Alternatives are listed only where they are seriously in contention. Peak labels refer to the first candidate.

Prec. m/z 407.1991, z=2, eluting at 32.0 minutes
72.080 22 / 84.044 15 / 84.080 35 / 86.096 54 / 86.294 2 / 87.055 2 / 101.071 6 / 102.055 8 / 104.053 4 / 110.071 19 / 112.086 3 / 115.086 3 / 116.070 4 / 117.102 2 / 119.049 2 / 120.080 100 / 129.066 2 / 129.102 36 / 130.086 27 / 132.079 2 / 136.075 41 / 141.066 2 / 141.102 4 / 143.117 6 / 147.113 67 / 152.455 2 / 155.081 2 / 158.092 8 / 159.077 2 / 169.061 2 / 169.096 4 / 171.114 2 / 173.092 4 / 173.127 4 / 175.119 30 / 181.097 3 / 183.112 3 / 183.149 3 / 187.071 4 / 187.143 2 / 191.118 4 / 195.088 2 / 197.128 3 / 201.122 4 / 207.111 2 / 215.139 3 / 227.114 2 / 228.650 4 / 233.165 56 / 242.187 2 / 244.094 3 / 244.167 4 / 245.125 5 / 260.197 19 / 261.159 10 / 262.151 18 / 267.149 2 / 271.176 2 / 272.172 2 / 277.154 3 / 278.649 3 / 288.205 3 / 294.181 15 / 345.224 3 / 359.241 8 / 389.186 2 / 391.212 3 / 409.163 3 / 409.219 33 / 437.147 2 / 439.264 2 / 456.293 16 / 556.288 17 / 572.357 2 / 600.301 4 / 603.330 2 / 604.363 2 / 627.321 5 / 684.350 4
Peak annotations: Imm-F (120.080) | y3+ (409.219) | y1+ (175.119) | y2+ (262.151) | y4+ (556.288) | Imm-E-H2O (84.044) | a1+ (102.055) | y1-NH3+ (158.092) | y2-NH3+ (245.125) | y5+ (627.321) | b2+ (187.071) | y6+ (684.350) | Imm-R-NH3 (112.086) | y3-H2O+ (391.212) | y4++ (278.649) | b2-H2O+ (169.061) | a2+ (159.077)
Best candidate: EGAFFSR
Probability: 99%
Competing matches: -
Elemental formula: C37H52N10O11
Monoisotopic mass: 812.3817 Da
Observed mass: 812.384 Da
Residues whose order the peaks leave open: none

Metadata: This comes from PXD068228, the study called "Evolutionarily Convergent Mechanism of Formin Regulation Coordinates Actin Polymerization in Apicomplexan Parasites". organism=Toxoplasma gondii ME49. Conditions of this sample: strain: ME49; extract: in-gel tryptic digest. The digestion used trypsin. The measurements were made on Orbitrap Eclipse.